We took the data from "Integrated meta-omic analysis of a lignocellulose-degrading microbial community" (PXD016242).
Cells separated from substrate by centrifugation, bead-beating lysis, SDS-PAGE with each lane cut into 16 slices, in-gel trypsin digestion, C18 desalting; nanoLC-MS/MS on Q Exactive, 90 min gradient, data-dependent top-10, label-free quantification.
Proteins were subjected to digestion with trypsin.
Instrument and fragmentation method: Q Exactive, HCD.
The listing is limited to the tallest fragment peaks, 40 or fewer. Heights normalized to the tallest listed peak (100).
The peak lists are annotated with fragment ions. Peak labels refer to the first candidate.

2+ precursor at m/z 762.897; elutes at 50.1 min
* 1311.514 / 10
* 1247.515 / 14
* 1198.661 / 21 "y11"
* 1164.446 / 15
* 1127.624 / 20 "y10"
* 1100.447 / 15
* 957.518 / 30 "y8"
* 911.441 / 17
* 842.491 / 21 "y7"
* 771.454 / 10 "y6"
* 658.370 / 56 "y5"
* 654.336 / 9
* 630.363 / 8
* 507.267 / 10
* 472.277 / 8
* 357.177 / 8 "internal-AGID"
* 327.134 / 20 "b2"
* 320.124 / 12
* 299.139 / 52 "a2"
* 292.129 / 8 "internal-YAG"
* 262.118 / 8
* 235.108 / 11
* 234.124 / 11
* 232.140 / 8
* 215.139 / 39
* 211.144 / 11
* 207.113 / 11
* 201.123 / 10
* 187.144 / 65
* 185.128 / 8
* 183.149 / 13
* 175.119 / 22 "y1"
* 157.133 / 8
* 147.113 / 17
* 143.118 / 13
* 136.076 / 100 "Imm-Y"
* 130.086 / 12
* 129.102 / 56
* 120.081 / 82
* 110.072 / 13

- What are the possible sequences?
  YYAGIDAIPLC(+57.02)IR (0.99)

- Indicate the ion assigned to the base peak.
  The peak at m/z 136.076 belongs to Imm-Y, i.e. the immonium ion of tyrosine.

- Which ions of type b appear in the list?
  b2.